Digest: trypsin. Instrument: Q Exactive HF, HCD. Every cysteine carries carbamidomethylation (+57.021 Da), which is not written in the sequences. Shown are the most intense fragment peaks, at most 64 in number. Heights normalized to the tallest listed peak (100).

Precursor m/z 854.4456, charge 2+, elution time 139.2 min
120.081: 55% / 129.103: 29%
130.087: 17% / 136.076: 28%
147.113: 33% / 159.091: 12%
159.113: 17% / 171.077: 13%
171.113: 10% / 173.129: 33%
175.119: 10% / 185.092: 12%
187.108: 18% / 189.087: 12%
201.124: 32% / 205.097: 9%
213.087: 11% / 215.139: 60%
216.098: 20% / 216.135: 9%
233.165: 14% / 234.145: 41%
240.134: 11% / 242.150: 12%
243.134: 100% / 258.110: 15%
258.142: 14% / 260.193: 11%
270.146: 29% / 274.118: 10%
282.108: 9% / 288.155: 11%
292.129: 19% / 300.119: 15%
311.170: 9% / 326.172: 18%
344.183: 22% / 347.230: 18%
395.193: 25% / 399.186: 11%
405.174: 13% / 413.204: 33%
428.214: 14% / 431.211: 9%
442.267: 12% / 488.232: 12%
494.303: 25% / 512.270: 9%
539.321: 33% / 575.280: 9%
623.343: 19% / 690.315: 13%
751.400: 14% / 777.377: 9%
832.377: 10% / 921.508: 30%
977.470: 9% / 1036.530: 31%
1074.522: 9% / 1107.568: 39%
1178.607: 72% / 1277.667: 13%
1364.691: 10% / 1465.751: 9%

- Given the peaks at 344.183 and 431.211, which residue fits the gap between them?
  For a gap of 87.028, the match is serine (S), with residue mass 87.032.

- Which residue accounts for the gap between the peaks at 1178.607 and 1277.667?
  The gap is 99.060, which matches valine (V), residue mass 99.068.

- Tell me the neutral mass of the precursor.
  The expression (m/z − 1.00728) × 2 evaluates to 1706.877 Da.

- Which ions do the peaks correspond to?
  y_1	147.113
y_2	234.145
y_3	347.230
y_4	494.303
y_5	623.343
y_6	751.400
y_8	921.508
y_9	1036.530
y_10	1107.568
y_11	1178.607
y_12	1277.667
y_13	1364.691
y_14	1465.751
b_2	243.134
b_3	344.183
b_4	431.211
y_1-H2O	129.103
y_1-NH3	130.087
y_2-H2O	216.135
b_3-H2O	326.172
b_4-H2O	413.204
b_5-H2O	512.270
a_2	215.139
int(SV-CO)	159.113
int(TS-H2O)	171.077
int(VA)	171.113
int(IS-CO)	173.129
int(SV)	187.108
int(TS)	189.087
int(IS)	201.124
int(LQ)	242.150
int(QE)	258.110
int(TSV-H2O)	270.146
int(TSV)	288.155
int(GLQE)	428.214
immonium F	120.081

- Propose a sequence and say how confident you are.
  LETSVAADGLQEFISK - firm